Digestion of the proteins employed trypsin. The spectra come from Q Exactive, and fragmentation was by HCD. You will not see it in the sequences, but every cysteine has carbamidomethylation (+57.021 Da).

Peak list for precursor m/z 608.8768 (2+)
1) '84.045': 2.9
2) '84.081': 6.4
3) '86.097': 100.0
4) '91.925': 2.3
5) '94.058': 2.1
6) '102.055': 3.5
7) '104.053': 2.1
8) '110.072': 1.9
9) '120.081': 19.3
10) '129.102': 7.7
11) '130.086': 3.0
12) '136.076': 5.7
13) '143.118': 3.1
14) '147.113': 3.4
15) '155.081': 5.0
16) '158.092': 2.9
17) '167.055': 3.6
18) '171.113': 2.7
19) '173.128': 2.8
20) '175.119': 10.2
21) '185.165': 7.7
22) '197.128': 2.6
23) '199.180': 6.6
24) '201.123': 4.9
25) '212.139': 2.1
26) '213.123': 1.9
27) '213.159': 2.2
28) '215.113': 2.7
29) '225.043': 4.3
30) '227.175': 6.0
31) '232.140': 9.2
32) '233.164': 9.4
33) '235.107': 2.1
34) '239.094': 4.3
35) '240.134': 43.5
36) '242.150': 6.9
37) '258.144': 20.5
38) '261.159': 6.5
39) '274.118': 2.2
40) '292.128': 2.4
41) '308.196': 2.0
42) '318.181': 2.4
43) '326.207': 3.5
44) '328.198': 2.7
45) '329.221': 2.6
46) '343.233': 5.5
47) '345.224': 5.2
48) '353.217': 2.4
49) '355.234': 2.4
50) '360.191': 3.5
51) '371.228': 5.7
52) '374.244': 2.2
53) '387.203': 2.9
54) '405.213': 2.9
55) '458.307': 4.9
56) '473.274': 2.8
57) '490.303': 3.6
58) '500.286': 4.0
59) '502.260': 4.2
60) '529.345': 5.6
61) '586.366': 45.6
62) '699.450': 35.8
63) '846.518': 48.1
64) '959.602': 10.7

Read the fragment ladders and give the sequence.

From precursor m/z 608.8768 and charge 2+, the neutral mass comes to 1215.739 Da.

The y ladder begins at 19.018 (water plus a proton) and is read from the C-terminus:
y1 175.119: +156.101 = R
y2 232.140: +57.021 = G
y3 345.224: +113.084 = L/I
y4 458.307: +113.083 = L/I
y5 529.345: +71.038 = A
y6 586.366: +57.021 = G
y7 699.450: +113.084 = L/I
y8 846.518: +147.068 = F
y9 959.602: +113.084 = L/I
Last y ion to MH+: 257.14 = tentatively E + K, or R + T, order unknown

In the b series, reading runs from the N-terminus and begins at a proton (1.007):
b 258.144: +257.137 = tentatively E + K, or R + T, order unknown
b 371.228: +113.084 = L/I

So far the sequence reads [gap 257.137]LFLGALLGR, with masses in place of the unread parts. Each L may be isoleucine.

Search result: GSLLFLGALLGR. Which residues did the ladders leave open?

257.137: GSL, 257.138 by calculation
The peptide's calculated mass is 1215.734 Da.

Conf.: almost certain
Fragment ions:
86.10	imm(L/I)
120.08	imm(F)
143.12	int. LG-CO
158.09	y1-NH3+
171.11	int. LG
173.13	int. SL-CO
175.12	y1+
199.18	int. LL-CO
201.12	int. SL
215.11	y2-NH3+
227.18	int. LL
232.14	y2+
233.16	int. LF-CO
240.13	b3-H2O+
242.15	int. LGA
258.14	b3+
261.16	int. LF
318.18	int. FLG
328.20	y3-NH3+
343.23	a4+
345.22	y3+
353.22	b4-H2O+
355.23	int. LGAL
371.23	b4+
374.24	int. LLF
458.31	y4+
500.29	b5-H2O+
529.35	y5+
586.37	y6+
699.45	y7+
846.52	y8+
959.60	y9+